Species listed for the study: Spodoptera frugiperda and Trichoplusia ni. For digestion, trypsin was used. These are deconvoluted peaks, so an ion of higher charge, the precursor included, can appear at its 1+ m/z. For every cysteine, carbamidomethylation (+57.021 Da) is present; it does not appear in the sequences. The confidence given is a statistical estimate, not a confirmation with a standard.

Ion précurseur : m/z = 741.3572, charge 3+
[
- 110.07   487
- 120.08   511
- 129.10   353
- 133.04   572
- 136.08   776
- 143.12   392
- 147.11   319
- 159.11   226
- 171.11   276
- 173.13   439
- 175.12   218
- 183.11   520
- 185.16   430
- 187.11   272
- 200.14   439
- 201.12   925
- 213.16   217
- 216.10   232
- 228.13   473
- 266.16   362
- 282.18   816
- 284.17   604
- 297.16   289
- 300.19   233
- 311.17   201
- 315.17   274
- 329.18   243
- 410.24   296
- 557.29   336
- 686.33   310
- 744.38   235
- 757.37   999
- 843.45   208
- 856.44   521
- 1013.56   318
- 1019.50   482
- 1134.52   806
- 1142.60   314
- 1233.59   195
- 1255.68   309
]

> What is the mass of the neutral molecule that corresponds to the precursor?
2221.050 Da, calculated as (m/z − 1.00728) × 3.

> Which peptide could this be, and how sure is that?
1. ISVAGICSSNVDYVAECIHK - 99%

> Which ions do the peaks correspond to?
y6 (757.37), b2 (201.12), b3-H2O (282.18), y9 (1134.52), immonium Y (136.08), y2 (284.17), immonium C(cam) (133.04), y7 (856.44), b2-H2O (183.11), immonium H (110.07), y8 (1019.50), int(VAG) (228.13), a2 (173.13), int(VA-CO) (143.12), y2-H2O (266.16), y1-H2O (129.10), y4 (557.29), y1 (147.11), y5 (686.33), b5-H2O (410.24), int(VA) (171.11), int(SVAG) (315.17), int(SV) (187.11), b3 (300.19), int(SV-CO) (159.11), y10 (1233.59)